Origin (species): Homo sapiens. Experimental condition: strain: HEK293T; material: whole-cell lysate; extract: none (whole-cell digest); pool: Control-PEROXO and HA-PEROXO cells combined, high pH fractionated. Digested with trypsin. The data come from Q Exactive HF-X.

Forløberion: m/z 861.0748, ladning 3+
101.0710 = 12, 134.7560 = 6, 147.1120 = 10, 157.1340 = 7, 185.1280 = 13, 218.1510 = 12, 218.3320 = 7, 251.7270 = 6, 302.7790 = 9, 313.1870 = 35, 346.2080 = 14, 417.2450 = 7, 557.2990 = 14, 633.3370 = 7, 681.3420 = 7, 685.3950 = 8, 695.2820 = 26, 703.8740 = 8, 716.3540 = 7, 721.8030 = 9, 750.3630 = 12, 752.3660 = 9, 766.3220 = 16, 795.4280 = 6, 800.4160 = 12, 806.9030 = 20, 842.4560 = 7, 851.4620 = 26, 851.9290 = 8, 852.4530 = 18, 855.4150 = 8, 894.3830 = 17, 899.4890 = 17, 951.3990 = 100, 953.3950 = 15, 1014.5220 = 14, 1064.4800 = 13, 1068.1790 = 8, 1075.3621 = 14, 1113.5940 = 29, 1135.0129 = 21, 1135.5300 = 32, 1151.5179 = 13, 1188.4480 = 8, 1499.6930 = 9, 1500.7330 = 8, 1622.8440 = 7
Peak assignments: 101.0710 = Q immonium, 147.1120 = y1, 157.1340 = a2, 185.1280 = b2, 218.1510 = y2, 313.1870 = b3, 346.2080 = y3, 417.2450 = y4, 695.2820 = y6, 766.3220 = y7, 851.4620 = b8, 894.3830 = y8, 951.3990 = y9, 1014.5220 = b9, 1064.4800 = y10, 1113.5940 = b10, 1135.0129 = y21(2+), 1151.5179 = y11
Potential peptides:
  AIQPDNIVYVMDASIGQAC[Methylthio]EAQAK 99%
Formula: C109H177N29O37S3; Monoisotopic mass: 2580.2022 Da; Mass error: +0.1 ppm; Bond coverage: 15 of 23; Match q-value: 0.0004; Source protein: Signal recognition particle subunit SRP54 (SRP54, P61011); Organism: Homo sapiens; Peptide ends: one end was not made by the enzyme; Order not shown by the fragments: A1-I2, P4-V8, M11-A13, C19-E20